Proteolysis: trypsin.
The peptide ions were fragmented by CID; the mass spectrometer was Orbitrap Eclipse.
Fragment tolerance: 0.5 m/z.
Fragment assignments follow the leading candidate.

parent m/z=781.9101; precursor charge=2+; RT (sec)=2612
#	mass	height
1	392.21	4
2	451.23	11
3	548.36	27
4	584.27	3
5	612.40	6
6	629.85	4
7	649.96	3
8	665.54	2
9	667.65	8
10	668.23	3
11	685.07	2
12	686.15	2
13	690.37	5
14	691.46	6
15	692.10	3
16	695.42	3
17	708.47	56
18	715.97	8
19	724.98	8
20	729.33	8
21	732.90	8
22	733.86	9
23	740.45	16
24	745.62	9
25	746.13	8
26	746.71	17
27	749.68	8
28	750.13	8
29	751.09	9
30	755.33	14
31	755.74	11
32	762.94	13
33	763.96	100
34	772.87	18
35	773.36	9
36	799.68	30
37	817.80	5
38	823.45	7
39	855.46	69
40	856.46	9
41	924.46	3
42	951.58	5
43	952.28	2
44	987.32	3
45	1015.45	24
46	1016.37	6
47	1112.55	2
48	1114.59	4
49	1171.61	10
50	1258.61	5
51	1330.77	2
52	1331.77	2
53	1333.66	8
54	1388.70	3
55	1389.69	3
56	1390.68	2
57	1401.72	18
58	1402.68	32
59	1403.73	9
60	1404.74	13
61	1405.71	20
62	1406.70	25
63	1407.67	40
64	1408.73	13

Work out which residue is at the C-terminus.
K, lysine.

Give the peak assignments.
y1 (451.23) | y2 (548.36) | y3 (708.47) | y4 (823.45) | y5 (951.58) | y6 (1114.59) | y7 (1171.61) | b1 (392.21) | b3 (612.40) | b4 (740.45) | b5 (855.46) | b6 (1015.45) | b7 (1112.55) | y3-H2O (690.37) | y3-NH3 (691.46) | a3 (584.27) | parent-H2O 2+ (772.87) | b5 iso1 (856.46) | b6 iso1 (1016.37)

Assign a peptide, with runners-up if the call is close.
{"(tmtpro)-SGYQDC(cam)PK(tmtpro)": "99%"}

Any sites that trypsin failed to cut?
Count: 0.